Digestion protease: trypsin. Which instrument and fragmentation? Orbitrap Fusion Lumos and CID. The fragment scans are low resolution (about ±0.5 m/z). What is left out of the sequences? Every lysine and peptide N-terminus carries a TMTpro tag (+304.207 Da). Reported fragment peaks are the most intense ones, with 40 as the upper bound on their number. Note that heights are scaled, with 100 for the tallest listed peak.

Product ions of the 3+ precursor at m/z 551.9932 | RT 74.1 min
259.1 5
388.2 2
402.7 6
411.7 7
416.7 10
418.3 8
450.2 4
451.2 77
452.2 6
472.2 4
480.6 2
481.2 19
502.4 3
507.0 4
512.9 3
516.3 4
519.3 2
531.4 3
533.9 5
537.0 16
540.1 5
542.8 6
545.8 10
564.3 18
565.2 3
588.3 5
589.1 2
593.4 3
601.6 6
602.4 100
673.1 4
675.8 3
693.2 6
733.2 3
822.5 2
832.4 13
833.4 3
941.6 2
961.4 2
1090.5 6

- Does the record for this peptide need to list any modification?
  No modifications to list.

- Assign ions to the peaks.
  451.2 [y1 +K], 564.3 [y2 +I], 822.5 [y4 +EE], 411.7 [y4²⁺], 418.3 [b1 +I], 832.4 [b6], 416.7 [b6²⁺], 961.4 [b7 +E], 1090.5 [b8 +E], 545.8 [b8²⁺], 602.4 [b9²⁺ +I], 472.2 [b7-H2O²⁺], 537.0 [b8-H2O²⁺], 593.4 [b9-H2O²⁺], 565.2 [y2 M+1], 833.4 [b6 M+1]

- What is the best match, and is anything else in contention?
  * IGNSGVEEIK (very high, 99%)

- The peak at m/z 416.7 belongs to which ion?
  You are looking at b6²⁺ at m/z 416.7, which corresponds to the first 6 residues (IGNSGV), charge 2+.